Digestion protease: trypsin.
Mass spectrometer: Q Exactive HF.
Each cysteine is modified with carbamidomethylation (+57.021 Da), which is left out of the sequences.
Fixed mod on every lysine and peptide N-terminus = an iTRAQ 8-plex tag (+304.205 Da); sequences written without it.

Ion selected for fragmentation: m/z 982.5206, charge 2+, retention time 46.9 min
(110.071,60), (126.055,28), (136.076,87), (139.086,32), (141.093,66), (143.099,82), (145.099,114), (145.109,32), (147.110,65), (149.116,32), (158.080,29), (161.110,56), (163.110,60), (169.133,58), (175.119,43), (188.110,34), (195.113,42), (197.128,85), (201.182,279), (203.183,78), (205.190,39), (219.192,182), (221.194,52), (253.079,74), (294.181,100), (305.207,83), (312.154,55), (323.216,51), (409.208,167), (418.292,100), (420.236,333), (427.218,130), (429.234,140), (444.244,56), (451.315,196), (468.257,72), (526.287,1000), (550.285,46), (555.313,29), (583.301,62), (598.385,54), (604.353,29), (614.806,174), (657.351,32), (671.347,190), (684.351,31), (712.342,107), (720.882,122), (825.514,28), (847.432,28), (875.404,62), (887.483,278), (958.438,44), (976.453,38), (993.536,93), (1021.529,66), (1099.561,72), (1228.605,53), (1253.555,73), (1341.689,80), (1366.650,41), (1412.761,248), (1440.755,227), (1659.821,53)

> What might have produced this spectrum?
DYEYTYNLFK, probability 99%

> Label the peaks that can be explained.
mz,ion
420.236,b1+
451.315,y1+
712.342,b3+
136.076,imm. Y
1253.555,b7+
875.404,b4+
583.301,b2+
598.385,y2+
958.438,b5-H2O+
1366.650,b8+
976.453,b5+
684.351,a3+
825.514,y4+

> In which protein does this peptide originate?
p23 (G8EEE0), residues 53 to 62.